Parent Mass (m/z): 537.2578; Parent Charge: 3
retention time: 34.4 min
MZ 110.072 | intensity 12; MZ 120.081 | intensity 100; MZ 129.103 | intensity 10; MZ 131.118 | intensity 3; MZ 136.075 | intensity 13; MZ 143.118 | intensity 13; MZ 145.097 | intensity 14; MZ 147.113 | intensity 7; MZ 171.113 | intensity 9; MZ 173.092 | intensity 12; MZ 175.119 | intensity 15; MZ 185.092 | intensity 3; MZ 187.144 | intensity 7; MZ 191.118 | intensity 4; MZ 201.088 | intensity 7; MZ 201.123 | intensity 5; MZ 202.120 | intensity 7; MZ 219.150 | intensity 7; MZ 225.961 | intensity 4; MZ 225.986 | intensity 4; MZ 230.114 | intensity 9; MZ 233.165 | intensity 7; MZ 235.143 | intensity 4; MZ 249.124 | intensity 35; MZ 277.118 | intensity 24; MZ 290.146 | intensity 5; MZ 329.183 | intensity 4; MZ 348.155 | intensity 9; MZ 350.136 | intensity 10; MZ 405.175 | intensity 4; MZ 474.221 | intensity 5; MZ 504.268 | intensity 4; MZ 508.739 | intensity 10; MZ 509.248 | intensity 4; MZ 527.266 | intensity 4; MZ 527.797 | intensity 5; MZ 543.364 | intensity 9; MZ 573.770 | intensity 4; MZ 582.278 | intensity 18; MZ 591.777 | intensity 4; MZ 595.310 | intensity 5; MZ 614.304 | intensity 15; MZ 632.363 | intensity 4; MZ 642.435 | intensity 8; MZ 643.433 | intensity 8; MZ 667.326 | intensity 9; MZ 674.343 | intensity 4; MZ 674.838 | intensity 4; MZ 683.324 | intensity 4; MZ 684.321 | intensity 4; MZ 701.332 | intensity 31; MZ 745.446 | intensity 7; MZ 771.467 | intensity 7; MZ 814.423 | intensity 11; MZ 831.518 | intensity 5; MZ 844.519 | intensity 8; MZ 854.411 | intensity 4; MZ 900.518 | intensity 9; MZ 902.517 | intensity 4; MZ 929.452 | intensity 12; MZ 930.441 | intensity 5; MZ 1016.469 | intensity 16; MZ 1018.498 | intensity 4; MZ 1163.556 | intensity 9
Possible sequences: {"FEAVFSDLSSTNHR": 0.99}
Formula: C70H104N20O24; Share of listed intensity explained: 63%; Bond coverage: 10 of 13; Observed mass: 1608.752 Da
Labelled peaks: 175.12 -> y(1), 527.27 -> y(4), 614.30 -> y(5), 701.33 -> y(6), 814.42 -> y(7), 929.45 -> y(8), 1016.47 -> y(9), 508.74 -> y(9)^2+, 1163.56 -> y(10), 582.28 -> y(10)^2+, 667.33 -> y(12)^2+, 277.12 -> b(2), 348.16 -> b(3), 683.32 -> y(6)-H2O, 573.77 -> y(10)-NH3^2+, 249.12 -> a(2), 143.12 -> int. AV-CO, 171.11 -> int. AV, 173.09 -> int. EA-CO, 201.09 -> int. EA, 201.12 -> int. LS, 350.14 -> int. FSD, 110.07 -> immonium H, 120.08 -> immonium F

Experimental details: The specimen is from Scophthalmus maximus. Experimental condition: material: liver lipid droplets; time: 48 hours post-injection; treatment: PBS injection (control). Protease used: trypsin. Mass spectrometer: Q Exactive HF. Fragmentation method: HCD.